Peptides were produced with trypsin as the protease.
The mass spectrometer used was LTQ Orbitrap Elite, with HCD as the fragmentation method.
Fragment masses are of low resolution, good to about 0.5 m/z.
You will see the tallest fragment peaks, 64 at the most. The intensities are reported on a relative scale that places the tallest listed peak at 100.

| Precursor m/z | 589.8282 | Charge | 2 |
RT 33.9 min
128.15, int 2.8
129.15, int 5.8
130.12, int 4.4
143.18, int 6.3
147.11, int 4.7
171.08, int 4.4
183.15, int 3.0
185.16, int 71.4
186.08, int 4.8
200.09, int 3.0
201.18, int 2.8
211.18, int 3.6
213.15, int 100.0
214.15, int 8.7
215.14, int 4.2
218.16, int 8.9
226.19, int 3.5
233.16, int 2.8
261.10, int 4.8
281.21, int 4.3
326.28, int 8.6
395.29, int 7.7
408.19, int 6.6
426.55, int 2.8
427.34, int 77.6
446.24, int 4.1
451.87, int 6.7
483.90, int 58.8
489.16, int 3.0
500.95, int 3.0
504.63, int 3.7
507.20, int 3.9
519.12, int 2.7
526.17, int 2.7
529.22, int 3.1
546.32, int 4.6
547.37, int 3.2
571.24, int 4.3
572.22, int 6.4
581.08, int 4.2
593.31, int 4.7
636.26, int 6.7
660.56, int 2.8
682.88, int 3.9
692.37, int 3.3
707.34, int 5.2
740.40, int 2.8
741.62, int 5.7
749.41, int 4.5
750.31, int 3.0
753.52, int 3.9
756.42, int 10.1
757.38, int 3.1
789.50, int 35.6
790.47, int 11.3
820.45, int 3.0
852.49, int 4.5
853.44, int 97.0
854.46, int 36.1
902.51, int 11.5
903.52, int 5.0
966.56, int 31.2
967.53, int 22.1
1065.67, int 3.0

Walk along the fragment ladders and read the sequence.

The precursor appears at m/z 589.8282 with charge 2+; its neutral mass is 1177.642 Da.

y ions, from the C-terminus, starting at water plus a proton (19.018):
y1 147.11: +128.09 = K/Q
y2 218.16: +71.05 = A
y4 446.24: +228.08 = a gap (could be D + L/I, or E + V, or M + P, or N + N, in either order)
y5 593.31: +147.07 = maybe F, or M(+15.99)
y6 756.42: +163.11 = Y
y7 853.44: +97.02 = P
y8 966.56: +113.12 = L/I
y9 1065.67: +99.11 = V
Remainder from the last y ion to MH+: 112.98 = L/I

b-ion ladder, read starting at the N-terminus, from a single proton (1.007):
b2 213.15: +212.14 = a gap (could be D + P, or L/I + V, in either order)
b3 326.28: +113.13 = L/I

Partial sequence: LVLPY{147.07}{228.08}A(K/Q). Read L as L or I.

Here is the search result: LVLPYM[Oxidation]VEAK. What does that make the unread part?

The gap of 147.07 is M[Oxidation], calculated 147.035.
The gap of 228.08 is VE, calculated 228.111.
Total: 1177.642 Da calculated, 1177.642 Da from the precursor.

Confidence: 0.99
Explained peaks:
y1: 147.11
y2: 218.16
y4: 446.24
y5: 593.31
y6: 756.42
y7: 853.44
y7++: 427.34
y8: 966.56
y8++: 483.90
y9: 1065.67
b2: 213.15
b3: 326.28
y1-H2O: 129.15
y2-H2O: 200.09
a2: 185.16
a4: 395.29
y6 13C: 757.38
y7 13C: 854.46
y8 13C: 967.53